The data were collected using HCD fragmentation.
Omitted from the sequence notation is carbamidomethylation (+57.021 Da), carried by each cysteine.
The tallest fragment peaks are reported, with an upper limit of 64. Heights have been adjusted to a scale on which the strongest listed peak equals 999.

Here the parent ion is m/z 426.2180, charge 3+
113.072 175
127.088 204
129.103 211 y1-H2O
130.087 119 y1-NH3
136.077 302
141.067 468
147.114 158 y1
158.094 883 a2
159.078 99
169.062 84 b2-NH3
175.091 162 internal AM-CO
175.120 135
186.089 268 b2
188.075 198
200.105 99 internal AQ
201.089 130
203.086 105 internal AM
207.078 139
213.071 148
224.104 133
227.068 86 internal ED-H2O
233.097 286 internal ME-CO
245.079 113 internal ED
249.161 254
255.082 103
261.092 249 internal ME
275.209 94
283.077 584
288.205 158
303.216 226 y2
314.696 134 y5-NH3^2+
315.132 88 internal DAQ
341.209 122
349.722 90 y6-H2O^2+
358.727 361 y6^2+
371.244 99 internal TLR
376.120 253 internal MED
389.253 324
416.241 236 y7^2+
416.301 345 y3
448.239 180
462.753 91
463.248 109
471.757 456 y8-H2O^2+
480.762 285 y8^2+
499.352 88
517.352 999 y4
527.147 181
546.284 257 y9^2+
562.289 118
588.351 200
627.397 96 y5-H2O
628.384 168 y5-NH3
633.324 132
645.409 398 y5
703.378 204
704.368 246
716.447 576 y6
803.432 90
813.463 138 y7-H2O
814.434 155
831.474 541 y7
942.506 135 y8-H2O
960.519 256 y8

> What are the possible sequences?
NAMEDAQTLRK (0.99)

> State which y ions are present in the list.
y1, y2, y3, y4, y5, y6, y7, y8 and y9.

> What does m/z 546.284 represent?
The annotation at m/z 546.284 is y9^2+, which stands for the last 9 residues (MEDAQTLRK), charge 2+.